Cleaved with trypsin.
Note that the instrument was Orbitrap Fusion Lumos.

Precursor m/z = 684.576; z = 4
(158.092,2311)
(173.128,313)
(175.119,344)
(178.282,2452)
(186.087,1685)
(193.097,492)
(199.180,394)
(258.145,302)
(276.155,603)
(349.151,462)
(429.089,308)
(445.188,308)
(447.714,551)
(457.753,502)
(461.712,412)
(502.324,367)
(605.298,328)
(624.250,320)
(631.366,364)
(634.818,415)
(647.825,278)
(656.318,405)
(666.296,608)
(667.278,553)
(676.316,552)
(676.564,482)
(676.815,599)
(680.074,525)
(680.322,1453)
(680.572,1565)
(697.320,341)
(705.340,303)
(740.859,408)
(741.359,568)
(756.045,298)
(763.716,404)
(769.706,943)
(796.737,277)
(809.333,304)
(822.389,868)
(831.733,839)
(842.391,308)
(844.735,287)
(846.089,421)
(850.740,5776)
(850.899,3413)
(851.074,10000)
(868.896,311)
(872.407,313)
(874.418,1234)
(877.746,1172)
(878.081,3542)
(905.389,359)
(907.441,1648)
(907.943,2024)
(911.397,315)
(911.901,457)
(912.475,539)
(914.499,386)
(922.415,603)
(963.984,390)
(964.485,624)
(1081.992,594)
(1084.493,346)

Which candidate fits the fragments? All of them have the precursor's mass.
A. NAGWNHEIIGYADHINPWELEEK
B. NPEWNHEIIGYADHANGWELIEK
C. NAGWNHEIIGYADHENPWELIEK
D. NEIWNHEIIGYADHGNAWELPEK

The answer is C, NAGWNHEIIGYADHENPWELIEK.

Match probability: 99%
Labelled peaks: 276.155 is y2 | 502.324 is y4 | 631.366 is y5 | 914.499 is y7 | 457.753 is y7 2+ | 647.825 is y10 2+ | 705.340 is y11 2+ | 740.859 is y12 2+ | 822.389 is y13 2+ | 850.899 is y14 2+ | 907.441 is y15 2+ | 605.298 is y15 3+ | 963.984 is y16 2+ | 769.706 is y19 3+ | 831.733 is y20 3+ | 850.740 is y21 3+ | 874.418 is y22 3+ | 186.087 is b2 | 809.333 is b7 | 922.415 is b8 | 461.712 is b8 2+ | 911.397 is b16 2+ | 258.145 is y2-H2O | 842.391 is y14-NH3 2+ | 905.389 is b8-NH3 | 158.092 is a2 | 680.074 is parent-H2O 4+ | 680.322 is parent-NH3 4+ | 680.572 is parent-NH3 4+ iso1 | 741.359 is y12 2+ iso1 | 851.074 is y21 3+ iso1 | 907.943 is y15 2+ iso1 | 911.901 is b16 2+ iso1 | 964.485 is y16 2+ iso1